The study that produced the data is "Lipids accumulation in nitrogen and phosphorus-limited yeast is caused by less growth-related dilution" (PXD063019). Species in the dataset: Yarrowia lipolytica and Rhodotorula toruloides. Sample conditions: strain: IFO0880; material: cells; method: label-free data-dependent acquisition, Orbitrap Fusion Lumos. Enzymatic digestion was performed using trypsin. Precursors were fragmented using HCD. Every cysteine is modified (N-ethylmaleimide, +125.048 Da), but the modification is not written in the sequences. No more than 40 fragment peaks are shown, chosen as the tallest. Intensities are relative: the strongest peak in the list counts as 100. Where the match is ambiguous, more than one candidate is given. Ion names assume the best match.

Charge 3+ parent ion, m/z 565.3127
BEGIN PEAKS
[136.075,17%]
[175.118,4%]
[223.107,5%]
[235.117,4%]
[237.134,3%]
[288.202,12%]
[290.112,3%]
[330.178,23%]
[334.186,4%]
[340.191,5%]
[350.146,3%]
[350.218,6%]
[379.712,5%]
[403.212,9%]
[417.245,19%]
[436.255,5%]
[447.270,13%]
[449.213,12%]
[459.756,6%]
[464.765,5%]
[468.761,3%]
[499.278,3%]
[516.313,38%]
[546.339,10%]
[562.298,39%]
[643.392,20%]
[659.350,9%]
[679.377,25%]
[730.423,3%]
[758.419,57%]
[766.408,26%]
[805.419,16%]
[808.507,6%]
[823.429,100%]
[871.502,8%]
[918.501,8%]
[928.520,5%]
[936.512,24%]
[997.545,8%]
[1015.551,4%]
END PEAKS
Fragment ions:
175.118,y1 +R
288.202,y2 +L
417.245,y3 +E
516.313,y4 +V
679.377,y5 +Y
340.191,y5(2+)
766.408,y6 +S
823.429,y7 +G
936.512,y8 +I
468.761,y8(2+)
350.146,b3 +DPH
449.213,b4 +V
562.298,b5 +I
659.350,b6 +P
330.178,b6(2+)
758.419,b7 +V
379.712,b7(2+)
871.502,b8 +I
436.255,b8(2+)
928.520,b9 +G
464.765,b9(2+)
1015.551,b10 +S
805.419,y7-18
403.212,y7-18(2+)
918.501,y8-18
459.756,y8-18(2+)
997.545,b10-18
730.423,a7
235.117,int. PH
237.134,int. HV
334.186,int. PHV
350.218,int. HVI
447.270,int. PHVI
643.392,int. PHVIPV
136.075,imm Y
Possible identities:
1. DPHVIPVIGSYVELR (99%)
Formula: C78H124N20O22
Calculated mass: 1692.9199 Da
Precursor mass error: -2.1 ppm
Share of listed intensity explained: 95%
Bonds covered: 12 of 14
Measured neutral mass: 1692.916 Da